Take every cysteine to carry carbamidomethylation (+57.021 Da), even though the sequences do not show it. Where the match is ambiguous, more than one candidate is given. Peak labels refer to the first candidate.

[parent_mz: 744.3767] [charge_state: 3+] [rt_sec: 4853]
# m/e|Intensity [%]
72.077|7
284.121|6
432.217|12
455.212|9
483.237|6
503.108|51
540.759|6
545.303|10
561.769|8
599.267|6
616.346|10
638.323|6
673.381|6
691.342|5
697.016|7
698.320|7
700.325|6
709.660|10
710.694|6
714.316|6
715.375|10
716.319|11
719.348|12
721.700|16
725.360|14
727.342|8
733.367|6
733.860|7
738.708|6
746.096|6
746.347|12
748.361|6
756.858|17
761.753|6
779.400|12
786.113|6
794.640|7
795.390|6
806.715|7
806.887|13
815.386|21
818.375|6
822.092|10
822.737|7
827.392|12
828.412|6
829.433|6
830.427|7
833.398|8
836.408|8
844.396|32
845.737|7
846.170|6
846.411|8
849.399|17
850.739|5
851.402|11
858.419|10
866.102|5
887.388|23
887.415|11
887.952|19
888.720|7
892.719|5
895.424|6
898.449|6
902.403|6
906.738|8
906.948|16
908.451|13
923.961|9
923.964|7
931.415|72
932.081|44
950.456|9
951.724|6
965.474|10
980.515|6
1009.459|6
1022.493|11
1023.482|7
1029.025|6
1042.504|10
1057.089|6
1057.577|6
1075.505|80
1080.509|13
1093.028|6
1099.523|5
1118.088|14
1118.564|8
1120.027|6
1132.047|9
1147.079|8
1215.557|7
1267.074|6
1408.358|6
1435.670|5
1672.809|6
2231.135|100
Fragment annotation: 432.22 [y4], 545.30 [y5], 616.35 [y6], 779.40 [y7], 908.45 [y8], 1022.49 [y9], 923.96 [y17^2], 1118.56 [y10-NH3], 965.47 [b10-H2O], 1435.67 [b14-NH3], 738.71 [precursor-NH3^3], 2231.14 [precursor]
ID: EGVVPADLSDLINEYAIGAER [90%]
Elemental formula: C97H155N25O35
Intensity explained: 17%
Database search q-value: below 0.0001

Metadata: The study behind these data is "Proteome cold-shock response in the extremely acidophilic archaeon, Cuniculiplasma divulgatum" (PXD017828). Sample: Cuniculiplasma divulgatum. Sample conditions: strain: S5 (JCM 30642T); material: cells; medium: modified DSMZ medium 88. Cleaved with trypsin.